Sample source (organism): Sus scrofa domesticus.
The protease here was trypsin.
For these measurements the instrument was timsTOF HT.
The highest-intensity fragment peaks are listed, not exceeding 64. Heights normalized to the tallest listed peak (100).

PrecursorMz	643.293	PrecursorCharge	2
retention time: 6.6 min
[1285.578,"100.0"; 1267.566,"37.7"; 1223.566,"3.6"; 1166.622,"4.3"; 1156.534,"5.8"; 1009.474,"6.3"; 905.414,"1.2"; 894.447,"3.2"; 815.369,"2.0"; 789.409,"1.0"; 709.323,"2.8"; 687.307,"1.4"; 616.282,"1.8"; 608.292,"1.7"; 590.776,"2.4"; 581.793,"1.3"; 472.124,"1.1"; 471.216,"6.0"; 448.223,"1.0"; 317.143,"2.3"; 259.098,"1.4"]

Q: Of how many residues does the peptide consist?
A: Number of residues: 13.

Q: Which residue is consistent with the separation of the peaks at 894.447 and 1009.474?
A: gap=115.027; residue=aspartate (D); residue mass=115.027

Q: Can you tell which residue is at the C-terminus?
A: The residue is serine (S).

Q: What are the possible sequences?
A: {"EFDGKTHPGGPGS": "99%"}

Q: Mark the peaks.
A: y4 = 317.143, y6 = 471.216, y8 = 709.323, y10 = 894.447, y11 = 1009.474, y12 = 1156.534, b7 = 815.369, b12^2+ = 590.776, precursor = 1285.578

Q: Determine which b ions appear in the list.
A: b7 and b12.